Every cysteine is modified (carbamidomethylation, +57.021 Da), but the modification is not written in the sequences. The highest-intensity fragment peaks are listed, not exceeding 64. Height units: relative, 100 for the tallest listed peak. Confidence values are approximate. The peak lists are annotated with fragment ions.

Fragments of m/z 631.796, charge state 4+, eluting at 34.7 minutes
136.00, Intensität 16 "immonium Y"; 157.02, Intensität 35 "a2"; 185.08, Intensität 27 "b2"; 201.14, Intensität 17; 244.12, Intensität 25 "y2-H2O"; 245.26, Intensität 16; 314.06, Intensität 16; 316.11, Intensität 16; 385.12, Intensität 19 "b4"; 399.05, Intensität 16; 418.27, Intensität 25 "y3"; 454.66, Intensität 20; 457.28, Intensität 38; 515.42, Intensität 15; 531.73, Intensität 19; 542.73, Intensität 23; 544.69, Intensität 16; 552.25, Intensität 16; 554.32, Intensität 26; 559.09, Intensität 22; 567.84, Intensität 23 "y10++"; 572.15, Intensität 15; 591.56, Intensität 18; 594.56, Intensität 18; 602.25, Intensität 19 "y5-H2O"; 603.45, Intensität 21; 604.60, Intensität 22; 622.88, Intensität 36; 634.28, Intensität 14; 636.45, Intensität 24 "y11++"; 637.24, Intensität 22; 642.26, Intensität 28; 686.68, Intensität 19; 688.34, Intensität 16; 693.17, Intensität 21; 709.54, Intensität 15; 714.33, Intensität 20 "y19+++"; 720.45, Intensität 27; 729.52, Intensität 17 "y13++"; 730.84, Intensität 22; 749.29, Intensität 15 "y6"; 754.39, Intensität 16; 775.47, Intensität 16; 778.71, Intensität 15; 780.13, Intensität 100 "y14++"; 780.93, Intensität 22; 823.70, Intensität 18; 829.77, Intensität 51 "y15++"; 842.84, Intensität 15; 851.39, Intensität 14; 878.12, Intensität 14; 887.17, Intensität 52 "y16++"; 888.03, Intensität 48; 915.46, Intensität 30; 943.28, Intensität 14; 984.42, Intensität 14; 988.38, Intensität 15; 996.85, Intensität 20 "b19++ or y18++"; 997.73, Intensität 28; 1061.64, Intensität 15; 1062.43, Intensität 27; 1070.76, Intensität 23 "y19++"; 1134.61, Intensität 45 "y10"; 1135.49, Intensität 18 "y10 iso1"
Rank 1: ALAEM[Oxidation]GYDVTSVHGNLTESDRDK
Probability: 99%
Competing matches: -
Modifications: oxidation on M5
Share of listed intensity explained: 39%
Order not shown by the fragments: A1-L2, A3-E4, M5-Y7, S11-V12, G14-T17, E18-D20, R21-K23

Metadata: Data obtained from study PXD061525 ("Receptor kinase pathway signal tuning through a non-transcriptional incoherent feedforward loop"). The sample derives from Arabidopsis thaliana. Recorded for this sample: treatment: CLE45 peptide; material: roots; dose: 20 nM; time: 3 h treatment; extract: anti-GFP immunoprecipitate, gel lane 15-250 kDa. Protease: trypsin. For these measurements the instrument was Orbitrap Fusion. Fragments were measured at unit resolution, so match them within 0.5 m/z.